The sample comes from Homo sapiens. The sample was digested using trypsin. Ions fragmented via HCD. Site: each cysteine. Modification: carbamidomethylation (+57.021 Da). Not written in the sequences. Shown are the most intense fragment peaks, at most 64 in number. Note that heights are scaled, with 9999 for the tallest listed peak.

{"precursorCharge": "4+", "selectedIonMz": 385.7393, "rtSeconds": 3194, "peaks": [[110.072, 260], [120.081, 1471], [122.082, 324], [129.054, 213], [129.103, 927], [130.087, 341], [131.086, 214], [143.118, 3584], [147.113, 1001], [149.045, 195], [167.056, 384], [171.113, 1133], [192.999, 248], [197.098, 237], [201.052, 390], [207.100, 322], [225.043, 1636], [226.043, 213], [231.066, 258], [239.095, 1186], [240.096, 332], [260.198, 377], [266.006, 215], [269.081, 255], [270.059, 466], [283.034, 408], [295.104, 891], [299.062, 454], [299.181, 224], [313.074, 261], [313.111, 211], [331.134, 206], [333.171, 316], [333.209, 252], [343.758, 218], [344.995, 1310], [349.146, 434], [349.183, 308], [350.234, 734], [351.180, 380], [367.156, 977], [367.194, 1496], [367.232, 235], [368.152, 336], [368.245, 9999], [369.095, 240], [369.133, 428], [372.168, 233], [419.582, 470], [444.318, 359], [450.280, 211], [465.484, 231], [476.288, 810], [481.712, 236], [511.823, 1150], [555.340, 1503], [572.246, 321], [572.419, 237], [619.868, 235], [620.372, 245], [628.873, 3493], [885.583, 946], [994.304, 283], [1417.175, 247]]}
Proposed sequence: IGLFSHAEIKAIIK - 99%
Modified residues: none
Monoisotopic mass: 1538.9184 Da
Mass error: +6.3 ppm
Bond coverage: 10 of 13
Protein: U3 small nucleolar RNA-associated protein 6 homolog (UTP6, Q9NYH9)
Position in protein: 22-35
Species: Homo sapiens
Observed mass: 1538.928 Da
Residues whose order the peaks leave open: A7-I9, A11-I12
Ions assigned:
147.113,y1
260.198,y2
444.318,y4
572.419,y5
885.583,y8
511.823,y9^2
555.340,y10^2
628.873,y11^2
419.582,y11^3
476.288,y13^3
171.113,b2
129.103,y1-18
130.087,y1-17
619.868,y11-18^2
143.118,a2
372.168,internal-FSH
110.072,Imm-H
120.081,Imm-F
620.372,y11-18^2 iso1